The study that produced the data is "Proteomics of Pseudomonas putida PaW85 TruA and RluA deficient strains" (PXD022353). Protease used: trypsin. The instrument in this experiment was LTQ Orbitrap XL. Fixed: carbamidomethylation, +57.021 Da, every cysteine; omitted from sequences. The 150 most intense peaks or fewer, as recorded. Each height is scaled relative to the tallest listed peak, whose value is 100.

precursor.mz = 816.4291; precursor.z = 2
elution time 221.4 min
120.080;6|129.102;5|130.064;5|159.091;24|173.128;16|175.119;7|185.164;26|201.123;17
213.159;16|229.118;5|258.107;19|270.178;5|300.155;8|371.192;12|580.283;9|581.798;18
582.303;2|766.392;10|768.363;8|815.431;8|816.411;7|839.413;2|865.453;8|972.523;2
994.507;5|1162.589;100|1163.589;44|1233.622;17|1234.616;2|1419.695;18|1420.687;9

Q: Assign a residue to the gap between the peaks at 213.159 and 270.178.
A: Taking the difference yields 57.019, in agreement with glycine (G), residue mass 57.021.

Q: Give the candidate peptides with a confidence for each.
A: VLGEAPAEVFAMIER
Est. probability: 99%

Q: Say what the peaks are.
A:
mz,ion
120.080,imm. F
175.119,y1
185.164,a2
201.123,internal EV-CO
213.159,b2
229.118,internal EV
258.107,internal GEA
270.178,b3
300.155,internal LGE
371.192,internal LGEA
581.798,y10++
582.303,y10++ M+1
766.392,y6
865.453,y7
994.507,y8
1162.589,y10
1163.589,y10 M+1
1233.622,y11
1234.616,y11 M+1
1419.695,y13
1420.687,y13 M+1

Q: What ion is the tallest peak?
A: The ion y10 gives the peak at m/z 1162.589; it corresponds to the last 10 residues (PAEVFAMIER), charge 1+.